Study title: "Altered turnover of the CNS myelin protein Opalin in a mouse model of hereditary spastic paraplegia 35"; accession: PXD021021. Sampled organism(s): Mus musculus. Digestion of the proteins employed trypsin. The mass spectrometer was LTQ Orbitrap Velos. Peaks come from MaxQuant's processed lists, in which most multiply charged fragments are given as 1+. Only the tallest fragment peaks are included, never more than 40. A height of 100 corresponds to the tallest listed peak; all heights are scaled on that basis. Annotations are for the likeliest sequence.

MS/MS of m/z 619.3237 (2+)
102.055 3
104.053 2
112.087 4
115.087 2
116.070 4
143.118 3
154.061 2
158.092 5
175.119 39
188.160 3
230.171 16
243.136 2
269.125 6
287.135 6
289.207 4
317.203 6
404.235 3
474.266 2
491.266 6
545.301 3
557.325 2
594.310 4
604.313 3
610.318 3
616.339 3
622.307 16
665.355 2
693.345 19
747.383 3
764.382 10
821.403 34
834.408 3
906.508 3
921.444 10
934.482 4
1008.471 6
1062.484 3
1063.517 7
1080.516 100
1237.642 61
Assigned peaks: 175.119 (y1+), 474.266 (y4+), 545.301 (y5+), 616.339 (y6+), 747.383 (y7+), 834.408 (y8+), 921.444 (y9+), 317.203 (b1+), 404.235 (b2+), 491.266 (b3+), 622.307 (b4+), 693.345 (b5+), 764.382 (b6+), 821.403 (b7+), 934.482 (b8+), 1063.517 (b9+), 158.092 (y1-NH3+), 287.135 (y2-NH3+), 289.207 (a1+), 594.310 (a4+), 610.318 (p-H2O++), 1237.642 (p+), 243.136 (LE internal), 102.055 (imm(E)), 104.053 (imm(M)), 112.087 (imm(R-NH3)), 230.171 (intact tag)
First choice: [+229.1629]-SSSMAAGLER (prob. 99%)
Chemical formula: C47[13C]4H89N14[15N]O18S; Calculated mass: 1236.6335 Da; Explained intensity: 67%; Protein: BAR/IMD domain-containing adapter protein 2 (Baiap2, Q8BKX1); Position in protein: 365-374; Organism: Mus musculus; Precursor neutral mass: 1236.633 Da